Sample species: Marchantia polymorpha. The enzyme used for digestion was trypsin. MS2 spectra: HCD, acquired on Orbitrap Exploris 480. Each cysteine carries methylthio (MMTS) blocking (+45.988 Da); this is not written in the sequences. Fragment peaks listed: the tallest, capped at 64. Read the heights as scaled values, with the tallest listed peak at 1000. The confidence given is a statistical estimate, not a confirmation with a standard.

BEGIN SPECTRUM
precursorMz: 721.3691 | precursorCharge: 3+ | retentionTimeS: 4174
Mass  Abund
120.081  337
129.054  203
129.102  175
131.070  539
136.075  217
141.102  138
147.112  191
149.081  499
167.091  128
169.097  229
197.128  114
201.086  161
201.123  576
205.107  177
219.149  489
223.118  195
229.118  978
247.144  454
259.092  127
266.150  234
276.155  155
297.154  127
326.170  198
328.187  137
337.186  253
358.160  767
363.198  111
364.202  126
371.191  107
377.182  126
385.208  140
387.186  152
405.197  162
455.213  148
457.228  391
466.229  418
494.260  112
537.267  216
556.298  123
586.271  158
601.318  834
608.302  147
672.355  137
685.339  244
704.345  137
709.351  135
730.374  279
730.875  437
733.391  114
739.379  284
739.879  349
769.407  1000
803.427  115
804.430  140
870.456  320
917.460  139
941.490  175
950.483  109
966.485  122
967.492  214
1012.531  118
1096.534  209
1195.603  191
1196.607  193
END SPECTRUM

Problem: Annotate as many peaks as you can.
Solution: 147.112 [y_1 +K]; 276.155 [y_2 +E]; 405.197 [y_3 +E]; 601.318 [y_5 +PV]; 672.355 [y_6 +A]; 769.407 [y_7 +P]; 385.208 [y_7^2]; 870.456 [y_8 +T]; 941.490 [y_9 +A]; 1012.531 [y_10 +A]; 739.379 [y_15^2]; 967.492 [y_19^2]; 229.118 [b_2 +VE]; 358.160 [b_3 +E]; 457.228 [b_4 +V]; 556.298 [b_5 +V]; 685.339 [b_6 +E]; 950.483 [b_9 +PPA]; 129.102 [y_1-18]; 387.186 [y_3-18]; 730.374 [y_15-18^2]; 201.123 [a_2]; 141.102 [int. PA-28]; 169.097 [int. PA]; 197.128 [int. PV]; 201.086 [int. AE]; 259.092 [int. EE]; 266.150 [int. PPA]; 326.170 [int. VEP]; 328.187 [int. EVV]; 337.186 [int. PPAA]; 455.213 [int. PVEE]; 466.229 [int. PPAAE]; 494.260 [int. PAPVE]; 537.267 [int. PPAAEA]; 730.875 [y_15-18^2 13C]; 739.879 [y_15^2 13C]

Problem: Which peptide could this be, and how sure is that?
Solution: VEEVVEPPAAEAATPAPVEEK (99%)

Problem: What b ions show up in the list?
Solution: b2, b3, b4, b5, b6 and b9.

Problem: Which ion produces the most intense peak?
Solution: At m/z 769.407 the ion is y_7, which denotes the last 7 residues (PAPVEEK), charge 1+.

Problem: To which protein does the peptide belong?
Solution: Elongation factor Ts, mitochondrial (EFTS, A0A176WAV9), residues 861 to 881.